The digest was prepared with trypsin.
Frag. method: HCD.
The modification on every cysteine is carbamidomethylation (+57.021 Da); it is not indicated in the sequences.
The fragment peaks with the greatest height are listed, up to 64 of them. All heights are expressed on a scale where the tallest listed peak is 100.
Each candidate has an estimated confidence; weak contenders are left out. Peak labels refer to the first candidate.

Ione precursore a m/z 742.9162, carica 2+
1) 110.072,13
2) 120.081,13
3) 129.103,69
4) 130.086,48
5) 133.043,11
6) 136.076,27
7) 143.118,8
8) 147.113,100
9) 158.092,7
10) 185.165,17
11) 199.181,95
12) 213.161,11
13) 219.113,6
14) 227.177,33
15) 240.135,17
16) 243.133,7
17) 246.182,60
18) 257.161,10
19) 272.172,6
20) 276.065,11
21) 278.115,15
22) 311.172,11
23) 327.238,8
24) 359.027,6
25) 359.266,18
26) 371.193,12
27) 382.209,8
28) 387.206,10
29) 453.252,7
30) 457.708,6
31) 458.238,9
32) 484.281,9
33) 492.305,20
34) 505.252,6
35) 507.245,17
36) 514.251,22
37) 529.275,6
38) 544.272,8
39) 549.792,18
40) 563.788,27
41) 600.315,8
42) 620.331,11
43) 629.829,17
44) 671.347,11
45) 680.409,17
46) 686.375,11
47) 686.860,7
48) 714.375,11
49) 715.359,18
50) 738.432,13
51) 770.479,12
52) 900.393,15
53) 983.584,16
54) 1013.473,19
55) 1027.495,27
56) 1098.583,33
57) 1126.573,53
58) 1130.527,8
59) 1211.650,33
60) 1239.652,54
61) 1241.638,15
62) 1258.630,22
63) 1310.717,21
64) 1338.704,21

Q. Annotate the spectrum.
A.
| m/z | ion |
|---|---|
| 147.113 | y(1) +K |
| 246.182 | y(2) +V |
| 359.266 | y(3) +L |
| 770.479 | y(8) |
| 492.305 | y(10)++ +GR |
| 629.829 | y(12)++ +CD |
| 686.375 | y(13)++ +I |
| 227.177 | b(2) +LI |
| 387.206 | b(3) +C |
| 715.359 | b(6) +DGR |
| 1027.495 | b(10) |
| 514.251 | b(10)++ |
| 1126.573 | b(11) +V |
| 563.788 | b(11)++ |
| 1239.652 | b(12) +L |
| 620.331 | b(12)++ |
| 129.103 | y(1)-H2O |
| 130.086 | y(1)-NH3 |
| 1241.638 | y(12)-NH3 |
| 505.252 | b(10)-H2O++ |
| 199.181 | a(2) |
| 1211.650 | a(12) |
| 185.165 | int(VL-CO) |
| 213.161 | int(VL) |
| 276.065 | int(CD) |
| 133.043 | Imm-C(cam) |

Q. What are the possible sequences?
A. {"LICDGRPASGVLVK": 0.99}

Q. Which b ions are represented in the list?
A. b2, b3, b6, b10, b11 and b12.